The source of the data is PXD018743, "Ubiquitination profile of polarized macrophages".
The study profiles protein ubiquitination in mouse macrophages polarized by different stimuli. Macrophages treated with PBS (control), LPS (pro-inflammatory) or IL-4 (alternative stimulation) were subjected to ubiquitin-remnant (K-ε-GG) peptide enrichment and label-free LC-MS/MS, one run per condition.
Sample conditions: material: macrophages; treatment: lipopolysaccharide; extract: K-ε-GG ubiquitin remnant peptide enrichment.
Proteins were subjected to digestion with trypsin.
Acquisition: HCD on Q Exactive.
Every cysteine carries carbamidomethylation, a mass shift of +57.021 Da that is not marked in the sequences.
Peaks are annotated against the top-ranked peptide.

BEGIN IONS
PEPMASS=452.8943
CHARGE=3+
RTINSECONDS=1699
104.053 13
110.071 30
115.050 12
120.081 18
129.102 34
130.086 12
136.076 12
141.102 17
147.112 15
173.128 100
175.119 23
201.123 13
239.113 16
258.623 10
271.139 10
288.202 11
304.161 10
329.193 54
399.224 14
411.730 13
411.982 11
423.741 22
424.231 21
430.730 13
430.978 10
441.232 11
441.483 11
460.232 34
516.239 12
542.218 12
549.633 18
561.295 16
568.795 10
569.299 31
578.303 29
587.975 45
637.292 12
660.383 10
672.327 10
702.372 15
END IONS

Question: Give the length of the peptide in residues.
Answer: The peptide is 11 residues long.

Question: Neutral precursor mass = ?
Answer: Neutral mass: 1355.661 Da; formula: (m/z − 1.00728) × 3.

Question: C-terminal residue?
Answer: Arginine, symbol R.

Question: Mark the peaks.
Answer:
175.119 → y1+
329.193 → y3+
460.232 → y4+
702.372 → y5+
239.113 → b2+
542.218 → b5+
637.292 → b6-H2O+
104.053 → immonium M
110.071 → immonium H

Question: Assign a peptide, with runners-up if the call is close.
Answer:
* THTDSIK(+114.04)MPGR 0.99

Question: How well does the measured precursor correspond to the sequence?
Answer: A theoretical m/z of 452.8945 puts the error at -0.4 ppm.

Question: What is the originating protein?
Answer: Eukaryotic translation initiation factor 4E type 2 (Eif4e2, Q8BMB3), residues 216 to 226.